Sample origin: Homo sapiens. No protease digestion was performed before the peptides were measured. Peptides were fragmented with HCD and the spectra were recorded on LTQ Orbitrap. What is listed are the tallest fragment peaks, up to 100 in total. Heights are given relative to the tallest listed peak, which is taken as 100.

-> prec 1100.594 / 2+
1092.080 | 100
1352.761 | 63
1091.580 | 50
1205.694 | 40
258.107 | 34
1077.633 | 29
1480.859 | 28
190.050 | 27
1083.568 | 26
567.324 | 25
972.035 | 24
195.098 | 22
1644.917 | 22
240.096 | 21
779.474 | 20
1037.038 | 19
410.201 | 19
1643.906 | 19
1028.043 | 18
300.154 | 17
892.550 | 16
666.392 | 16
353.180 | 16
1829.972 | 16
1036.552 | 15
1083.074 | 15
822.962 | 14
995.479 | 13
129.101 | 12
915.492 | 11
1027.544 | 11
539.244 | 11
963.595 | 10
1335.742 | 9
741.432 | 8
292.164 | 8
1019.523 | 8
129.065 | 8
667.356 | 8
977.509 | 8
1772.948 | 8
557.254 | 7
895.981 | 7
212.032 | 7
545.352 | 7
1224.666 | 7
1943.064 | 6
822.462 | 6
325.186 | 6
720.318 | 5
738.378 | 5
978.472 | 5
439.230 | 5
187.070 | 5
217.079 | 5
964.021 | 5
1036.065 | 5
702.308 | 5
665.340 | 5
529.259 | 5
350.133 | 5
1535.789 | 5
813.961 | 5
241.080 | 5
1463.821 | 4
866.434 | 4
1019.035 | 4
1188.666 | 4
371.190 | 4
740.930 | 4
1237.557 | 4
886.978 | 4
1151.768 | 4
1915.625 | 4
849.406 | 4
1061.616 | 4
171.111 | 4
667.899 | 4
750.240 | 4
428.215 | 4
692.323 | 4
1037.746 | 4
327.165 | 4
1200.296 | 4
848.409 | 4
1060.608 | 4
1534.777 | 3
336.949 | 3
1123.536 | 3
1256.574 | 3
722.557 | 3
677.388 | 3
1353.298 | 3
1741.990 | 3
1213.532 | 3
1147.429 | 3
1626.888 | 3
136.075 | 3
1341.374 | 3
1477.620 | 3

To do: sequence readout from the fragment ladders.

At charge 2+, a precursor m/z of 1100.594 gives a neutral mass of 2199.173 Da.

Starting from water plus a proton (19.018), the y series reads from the C-terminus:
y 567.324: +548.306 = an unassigned stretch
y 666.392: +99.068 = V
y 779.474: +113.082 = L/I
y 892.550: +113.076 = L/I
y 963.595: +71.045 = A
y 1077.633: +114.038 = N
y 1205.694: +128.061 = Q
y 1352.761: +147.067 = F
y 1480.859: +128.098 = K
y 1643.906: +163.047 = Y
y 1772.948: +129.042 = E
y 1829.972: +57.024 = G
y 1943.064: +113.092 = L/I
Intact peptide (MH+) less the final y ion: 257.12 = a gap consistent with A + W, or E + Q

For the b series, read from the N-terminus and start from a proton (1.007):
b2 258.107: +257.100 = a gap consistent with A + W, or E + Q
b3 371.190: +113.083 = L/I
b4 428.215: +57.025 = G
b5 557.254: +129.039 = E
b6 720.318: +163.064 = Y
b7 848.409: +128.091 = K
b8 995.479: +147.070 = F
b9 1123.536: +128.057 = Q
b 1534.777: +411.241 = an unassigned stretch

Partial sequence: [257.100]LGEYKFQNALLV[548.306]. I and L are not distinguished.

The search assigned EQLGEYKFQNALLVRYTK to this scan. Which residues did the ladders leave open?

257.100: EQ, 257.101 by calculation
548.306: RYTK, 548.307 by calculation
Calculated mass 2199.169 Da; observed 2199.173 Da.

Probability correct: 0.99
Annotated peaks:
567.324  y(4)
666.392  y(5)
779.474  y(6)
892.550  y(7)
963.595  y(8)
1077.633  y(9)
1205.694  y(10)
1352.761  y(11)
1480.859  y(12)
740.930  y(12) 2+
1643.906  y(13)
822.462  y(13) 2+
1772.948  y(14)
886.978  y(14) 2+
1829.972  y(15)
915.492  y(15) 2+
1943.064  y(16)
972.035  y(16) 2+
1036.065  y(17) 2+
258.107  b(2)
371.190  b(3)
428.215  b(4)
557.254  b(5)
720.318  b(6)
848.409  b(7)
995.479  b(8)
1123.536  b(9)
1534.777  b(13)
129.101  y(1)-H2O
1060.608  y(9)-NH3
1188.666  y(10)-NH3
1335.742  y(11)-NH3
1463.821  y(12)-NH3
1626.888  y(13)-NH3
240.096  b(2)-H2O
241.080  b(2)-NH3
353.180  b(3)-H2O
410.201  b(4)-H2O
539.244  b(5)-H2O
702.308  b(6)-H2O
529.259  a(5)
692.323  a(6)
1091.580  parent-H2O 2+
1092.080  parent-NH3 2+
171.111  int LG
187.070  int GE
292.164  int YK
300.154  int LGE
350.133  int GEY
439.230  int YKF
136.075  imm(Y)
849.406  b(7) 13C
1061.616  y(9)-NH3 13C
1535.789  b(13) 13C
1644.917  y(13) 13C